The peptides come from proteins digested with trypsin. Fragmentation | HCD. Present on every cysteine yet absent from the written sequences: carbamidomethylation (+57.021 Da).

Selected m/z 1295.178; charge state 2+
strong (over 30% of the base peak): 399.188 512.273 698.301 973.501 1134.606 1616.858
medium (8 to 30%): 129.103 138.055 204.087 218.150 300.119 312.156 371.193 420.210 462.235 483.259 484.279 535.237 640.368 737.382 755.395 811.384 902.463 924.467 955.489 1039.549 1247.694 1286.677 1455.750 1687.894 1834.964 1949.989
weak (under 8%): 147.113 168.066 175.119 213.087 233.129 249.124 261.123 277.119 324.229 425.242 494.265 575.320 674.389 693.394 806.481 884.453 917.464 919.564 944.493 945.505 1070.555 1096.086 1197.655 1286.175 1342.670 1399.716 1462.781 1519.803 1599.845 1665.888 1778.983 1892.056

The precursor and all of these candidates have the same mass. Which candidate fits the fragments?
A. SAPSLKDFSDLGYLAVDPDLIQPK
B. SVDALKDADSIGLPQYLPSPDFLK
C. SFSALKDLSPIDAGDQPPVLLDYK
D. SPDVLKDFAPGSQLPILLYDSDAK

D - SPDVLKDFAPGSQLPILLYDSDAK.

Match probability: 0.99
Ions assigned: 147.113 y(1) | 218.150 y(2) | 420.210 y(4) | 535.237 y(5) | 698.301 y(6) | 811.384 y(7) | 924.467 y(8) | 1134.606 y(10) | 1247.694 y(11) | 1462.781 y(13) | 1519.803 y(14) | 1616.858 y(15) | 1687.894 y(16) | 1834.964 y(17) | 1949.989 y(18) | 1039.549 y(19)^2 | 1096.086 y(20)^2 | 300.119 b(3) | 399.188 b(4) | 512.273 b(5) | 640.368 b(6) | 755.395 b(7) | 902.463 b(8) | 973.501 b(9) | 1070.555 b(10) | 1342.670 b(13) | 1455.750 b(14) | 1665.888 b(16) | 1778.983 b(17) | 1892.056 b(18) | 129.103 y(1)-18 | 494.265 b(5)-18 | 737.382 b(7)-18 | 884.453 b(8)-18 | 955.489 b(9)-18 | 371.193 a(4) | 484.279 a(5) | 945.505 a(9) | 1286.175 precursor-18^2 | 213.087 int PD | 312.156 int PDV | 324.229 int LPI | 425.242 int PDVL | 462.235 int KDFA | 483.259 int PGSQL | 1286.677 precursor-18^2 iso1